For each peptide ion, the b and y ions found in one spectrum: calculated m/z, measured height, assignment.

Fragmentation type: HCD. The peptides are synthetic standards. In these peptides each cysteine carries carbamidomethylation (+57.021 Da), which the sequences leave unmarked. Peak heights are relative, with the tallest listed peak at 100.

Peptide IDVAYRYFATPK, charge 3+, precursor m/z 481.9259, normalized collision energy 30
229.118   100 [b2]
328.187   17 [b3]
399.224   3 [b4]
441.745   62 [y7(2+)]
514.764   4 [b8(2+)]
523.277   65 [y8(2+)]
558.795   68 [y9(2+)]
562.287   2 [b5]
608.330   27 [y10(2+)]
665.843   25 [y11(2+)]
882.483   97 [y7]
1028.520   1 [b8]
1045.547   33 [y8]
1116.584   21 [y9]

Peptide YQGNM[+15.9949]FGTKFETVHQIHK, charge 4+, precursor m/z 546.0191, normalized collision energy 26
147.113   11 [y1]
284.172   2 [y2]
292.129   31 [b2]
331.690   6 [y5(2+)]
349.151   2 [b3]
397.256   2 [y3]
431.748   2 [y7(2+)]
496.270   3 [y8(2+)]
524.616   2 [y13(3+)]
525.314   3 [y4]
569.804   3 [y9(2+)]
573.628   6 [y14(3+)]
611.642   4 [y15(3+)]
630.649   100 [y16(3+)]
633.851   2 [y10(2+)]
662.373   7 [y5]
673.335   16 [y17(3+)]
678.988   2 [b17(3+)]
684.375   2 [y11(2+)]
712.886   7 [y12(2+)]
786.420   6 [y13(2+)]
859.938   2 [y14(2+)]
862.489   1 [y7]

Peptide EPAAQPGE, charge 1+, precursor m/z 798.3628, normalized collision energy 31
205.082   7 [y2]
298.140   8 [b3]
302.135   72 [y3]
369.177   6 [b4]
430.193   14 [y4]
497.235   100 [b5]

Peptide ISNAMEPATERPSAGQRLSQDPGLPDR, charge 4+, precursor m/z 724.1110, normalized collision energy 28
175.119   12 [y1]
201.123   15 [b2]
315.166   11 [b3]
386.203   13 [b4]
387.199   4 [y3]
517.244   2 [b5]
617.326   2 [y17(3+)]
646.286   2 [b6]
654.357   83 [y6]
660.340   1 [y18(3+)]
694.023   1 [y19(3+)]
717.702   2 [y20(3+)]
719.873   5 [y13(2+)]
750.052   100 [y21(3+)]
793.067   61 [y22(3+)]
798.908   9 [y15(2+)]
836.747   78 [y23(3+)]
847.434   2 [y16(2+)]
860.426   37 [y24(3+)]
898.440   54 [y25(3+)]
927.451   65 [y26(3+)]

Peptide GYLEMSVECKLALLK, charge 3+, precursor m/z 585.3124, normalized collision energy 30
147.113   19 [y1]
221.092   52 [b2]
260.197   18 [y2]
334.176   15 [b3]
373.281   7 [y3]
423.267   5 [y7(2+)]
444.318   9 [y4]
463.219   3 [b4]
487.789   5 [y8(2+)]
537.323   10 [y9(2+)]
557.402   6 [y5]
580.839   45 [y10(2+)]
646.359   95 [y11(2+)]
685.497   5 [y6]
710.881   97 [y12(2+)]
767.423   100 [y13(2+)]
845.528   15 [y7]
974.570   26 [y8]
1073.639   9 [y9]
1160.671   16 [y10]
1291.711   7 [y11]

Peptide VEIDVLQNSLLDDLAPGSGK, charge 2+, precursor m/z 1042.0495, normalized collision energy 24
204.134   3 [y2]
229.118   11 [b2]
291.166   1 [y3]
342.202   3 [b3]
348.188   3 [y4]
445.241   100 [y5]
457.229   16 [b4]
516.278   23 [y6]
556.298   18 [b5]
629.362   3 [y7]
669.382   11 [b6]
744.389   7 [y8]
764.404   1 [y15(2+)]
797.440   6 [b7]
859.416   13 [y9]
871.452   1 [y17(2+)]
911.483   3 [b8]
927.994   3 [y18(2+)]
972.500   14 [y10]
998.515   7 [b9]
1085.584   8 [y11]
1111.599   3 [b10]
1172.616   15 [y12]
1224.683   3 [b11]
1286.659   28 [y13]
1339.710   3 [b12]
1414.717   21 [y14]
1454.737   3 [b13]
1527.801   26 [y15]
1567.821   3 [b14]
1626.870   4 [y16]
1638.859   10 [b15]
1741.897   5 [y17]

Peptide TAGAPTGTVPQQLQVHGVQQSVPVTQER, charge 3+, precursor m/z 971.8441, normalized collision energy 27
173.092   6 [b2]
175.119   2 [y1]
230.114   27 [b3]
301.151   20 [b4]
398.203   1 [b5]
499.251   2 [b6]
533.268   2 [y4]
556.273   1 [b7]
657.320   2 [b8]
729.389   23 [y6]
732.881   4 [y13(2+)]
756.389   8 [b9]
782.416   1 [y14(2+)]
828.457   2 [y7]
846.445   2 [y15(2+)]
902.987   2 [y16(2+)]
915.489   4 [y8]
967.016   1 [y17(2+)]
1031.045   1 [y18(2+)]
1043.548   3 [y9]
1079.572   100 [y19(2+)]
1129.106   11 [y20(2+)]
1171.607   5 [y10]
1179.630   5 [y21(2+)]
1208.141   13 [y22(2+)]
1258.664   6 [y23(2+)]
1270.675   1 [y11]
1307.191   56 [y24(2+)]
1327.696   5 [y12]
1464.755   5 [y13]
1563.824   1 [y14]

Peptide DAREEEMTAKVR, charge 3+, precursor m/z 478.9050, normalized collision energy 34
175.119   48 [y1]
187.071   5 [b2]
201.645   5 [y3(2+)]
237.163   16 [y4(2+)]
274.187   29 [y2]
287.687   27 [y5(2+)]
343.172   5 [b3]
353.207   22 [y6(2+)]
365.654   12 [b6(2+)]
402.282   54 [y3]
417.729   2 [y7(2+)]
472.215   8 [b4]
473.319   100 [y4]
481.698   5 [b8(2+)]
574.367   95 [y5]
601.258   38 [b5]
624.822   2 [y10(2+)]
630.798   1 [b11(2+)]
660.340   2 [y11(2+)]
705.408   16 [y6]
730.300   91 [b6]
861.341   22 [b7]
962.388   4 [b8]
1033.426   2 [b9]

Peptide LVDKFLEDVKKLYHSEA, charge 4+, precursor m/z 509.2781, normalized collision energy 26
213.160   13 [b2]
306.130   2 [y3]
358.870   3 [y9(3+)]
397.212   1 [y10(3+)]
424.219   2 [y7(2+)]
480.755   2 [b8(2+)]
488.267   1 [y8(2+)]
537.801   12 [y9(2+)]
569.642   7 [y14(3+)]
576.994   4 [b14(3+)]
595.314   5 [y10(2+)]
603.350   2 [b5]
606.005   3 [b15(3+)]
607.984   100 [y15(3+)]
641.007   67 [y16(3+)]
649.019   11 [b16(3+)]
658.385   1 [b11(2+)]
659.836   7 [y11(2+)]
716.378   4 [y12(2+)]
719.336   2 [y6]
789.912   11 [y13(2+)]
847.431   3 [y7]
853.959   1 [y14(2+)]
960.504   1 [b8]

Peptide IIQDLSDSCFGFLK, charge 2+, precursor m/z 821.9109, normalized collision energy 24
147.113   13 [y1]
227.175   45 [b2]
260.197   19 [y2]
355.234   30 [b3]
407.265   8 [y3]
464.287   19 [y4]
470.261   58 [b4]
530.742   3 [y9(2+)]
583.345   21 [b5]
587.284   2 [y10(2+)]
611.355   12 [y5]
670.377   7 [b6]
708.827   71 [y12(2+)]
765.369   13 [y13(2+)]
771.386   11 [y6]
785.404   3 [b7]
858.418   26 [y7]
872.436   2 [b8]
973.445   36 [y8]
1032.467   1 [b9]
1060.477   100 [y9]
1173.561   25 [y10]
1236.557   1 [b11]
1288.588   53 [y11]
1383.625   3 [b12]
1416.646   37 [y12]
1496.709   1 [b13]
1529.730   2 [y13]

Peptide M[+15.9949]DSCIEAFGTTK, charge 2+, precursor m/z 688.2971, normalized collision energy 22
147.113   7 [y1]
248.160   18 [y2]
263.070   97 [b2]
349.208   11 [y3]
350.102   30 [b3]
406.230   59 [y4]
433.735   1 [y8(2+)]
510.132   27 [b4]
513.750   4 [y9(2+)]
553.298   45 [y5]
557.266   6 [y10(2+)]
623.216   28 [b5]
624.335   54 [y6]
752.259   17 [b6]
753.378   100 [y7]
823.296   12 [b7]
866.462   50 [y8]
970.365   15 [b8]
1026.492   49 [y9]
1113.525   60 [y10]
1128.434   5 [b10]
1228.551   12 [y11]

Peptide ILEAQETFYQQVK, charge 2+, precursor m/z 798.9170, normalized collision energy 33
147.113   28 [y1]
227.175   100 [b2]
246.181   22 [y2]
356.218   44 [b3]
374.240   29 [y3]
427.255   8 [b4]
502.298   30 [y4]
555.314   2 [b5]
665.362   36 [y5]
684.356   3 [b6]
785.404   2 [b7]
812.430   25 [y6]
913.478   36 [y7]
1042.520   28 [y8]
1170.579   12 [y9]
1241.616   18 [y10]
1370.659   11 [y11]
1483.743   3 [y12]

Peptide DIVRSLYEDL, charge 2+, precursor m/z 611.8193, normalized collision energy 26
132.102   34 [y1]
229.118   26 [b2]
247.129   61 [y2]
328.187   3 [b3]
342.706   1 [b6(2+)]
376.171   7 [y3]
424.237   4 [b7(2+)]
484.288   10 [b4]
488.759   4 [b8(2+)]
539.235   9 [y4]
546.272   4 [b9(2+)]
571.320   5 [b5]
684.404   59 [b6]
847.467   67 [b7]
895.452   12 [y7]
976.510   100 [b8]
994.520   27 [y8]
1091.537   79 [b9]

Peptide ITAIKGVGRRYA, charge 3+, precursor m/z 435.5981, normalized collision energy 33
215.139   8 [b2]
286.176   1 [b3]
389.720   6 [y7(2+)]
453.767   18 [y8(2+)]
510.309   27 [y9(2+)]
545.828   73 [y10(2+)]
596.352   100 [y11(2+)]
778.432   2 [y7]